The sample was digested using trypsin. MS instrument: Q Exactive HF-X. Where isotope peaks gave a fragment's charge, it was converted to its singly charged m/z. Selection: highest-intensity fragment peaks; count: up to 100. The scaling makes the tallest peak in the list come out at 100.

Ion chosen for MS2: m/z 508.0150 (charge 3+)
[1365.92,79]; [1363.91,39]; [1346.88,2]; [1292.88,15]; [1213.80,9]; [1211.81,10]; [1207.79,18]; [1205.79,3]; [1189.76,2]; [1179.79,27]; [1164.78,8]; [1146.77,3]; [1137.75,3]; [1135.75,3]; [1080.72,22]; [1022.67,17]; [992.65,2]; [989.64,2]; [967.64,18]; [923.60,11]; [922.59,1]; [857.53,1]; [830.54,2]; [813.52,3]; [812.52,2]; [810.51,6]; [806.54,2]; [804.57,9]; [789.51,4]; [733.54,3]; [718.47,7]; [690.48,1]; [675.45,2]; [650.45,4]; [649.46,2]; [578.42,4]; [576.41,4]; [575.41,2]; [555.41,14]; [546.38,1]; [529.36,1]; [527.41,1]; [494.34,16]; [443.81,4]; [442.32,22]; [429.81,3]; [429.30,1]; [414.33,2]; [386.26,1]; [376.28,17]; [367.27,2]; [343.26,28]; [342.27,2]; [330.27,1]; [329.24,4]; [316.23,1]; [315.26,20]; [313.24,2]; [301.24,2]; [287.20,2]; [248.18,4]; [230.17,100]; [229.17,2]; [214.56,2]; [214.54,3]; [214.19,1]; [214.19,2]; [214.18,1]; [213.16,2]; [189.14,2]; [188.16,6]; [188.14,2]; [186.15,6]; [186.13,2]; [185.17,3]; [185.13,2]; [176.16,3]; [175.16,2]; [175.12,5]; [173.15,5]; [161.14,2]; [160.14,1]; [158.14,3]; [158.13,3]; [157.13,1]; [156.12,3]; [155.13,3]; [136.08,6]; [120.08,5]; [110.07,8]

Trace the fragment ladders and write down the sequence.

The neutral mass is 1521.023 Da for the 3+ precursor at m/z 508.0150.

Reading from the C-terminal end, the y series starts at water plus a proton (19.018):
y1 376.28: +357.26 = K(+229.16)
y2 733.54: +357.26 = K(+229.16)
y3 804.57: +71.03 = A
y4 967.64: +163.07 = Y
y5 1080.72: +113.08 = L/I
y6 1179.79: +99.07 = V
Taking the last y ion from MH+ leaves 342.24 = L/I with the terminal +229.16

b ladder, starting at 1.007 for a proton, read from the N-terminus:
b1 343.26: +342.25 = L/I with the terminal +229.16
b2 442.32: +99.06 = V
b3 555.41: +113.09 = L/I
b4 718.47: +163.06 = Y
b5 789.51: +71.04 = A
b6 1146.77: +357.26 = K(+229.16)
Last b -> MH+ - H2O (whole peptide): 357.25 = K(+229.16)

[TMT6plex]-IVLYAK[TMT6plex]K[TMT6plex] matches; calculated mass 1521.026 Da. Caveat: nothing in these steps tells L from I.

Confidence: 0.99
Peak annotations:
230.17: cleaved tag
343.26: b1
1179.79: y6
1080.72: y5
442.32: b2
315.26: a1
967.64: y4
376.28: y1
555.41: b3
804.57: y3
718.47: b4
136.08: Y immonium
789.51: b5
733.54: y2
1146.77: b6
414.33: a2
367.27: y2²⁺
690.48: a4
527.41: a3